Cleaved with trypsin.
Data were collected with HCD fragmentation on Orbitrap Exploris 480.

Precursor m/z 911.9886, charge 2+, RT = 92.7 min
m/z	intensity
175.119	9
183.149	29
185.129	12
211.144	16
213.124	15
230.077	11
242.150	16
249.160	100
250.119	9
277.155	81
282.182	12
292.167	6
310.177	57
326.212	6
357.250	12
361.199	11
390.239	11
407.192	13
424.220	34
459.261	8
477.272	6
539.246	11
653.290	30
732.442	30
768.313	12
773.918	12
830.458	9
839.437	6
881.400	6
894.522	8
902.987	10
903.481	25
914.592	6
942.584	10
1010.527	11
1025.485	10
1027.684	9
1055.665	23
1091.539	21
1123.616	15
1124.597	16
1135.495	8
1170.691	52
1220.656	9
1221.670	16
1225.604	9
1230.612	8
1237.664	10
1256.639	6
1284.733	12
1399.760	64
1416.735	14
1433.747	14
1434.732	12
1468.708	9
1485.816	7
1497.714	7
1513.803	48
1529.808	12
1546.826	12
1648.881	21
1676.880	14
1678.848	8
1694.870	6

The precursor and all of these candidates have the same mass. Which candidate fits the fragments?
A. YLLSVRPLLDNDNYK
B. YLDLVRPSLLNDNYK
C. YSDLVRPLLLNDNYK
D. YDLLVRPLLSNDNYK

Best fit: A
Totals of matched b and y ions: 22 for A, 13 for B, 10 for C and 10 for D.

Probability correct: 99%
Peak identities:
internal PL-CO 183.15
internal PL 211.14
internal DN 230.08
a2 249.16
b2 277.16
y2-H2O 292.17
y2 310.18
b3 390.24
y3-NH3 407.19
y3 424.22
b4-H2O 459.26
b4 477.27
y4 539.25
y5 653.29
b6 732.44
y6 768.31
y13 2+ 773.92
y14 2+ 830.46
y7 881.40
p-H2O 2+ 902.99
p-NH3 2+ 903.48
b8 942.58
b9 1055.67
y9 1091.54
b10 1170.69
y10-NH3 1230.61
b11 1284.73
b12 1399.76
y12 1433.75
a13 1485.82
b13 1513.80
y13-NH3 1529.81
y13 1546.83
a14 1648.88
b14 1676.88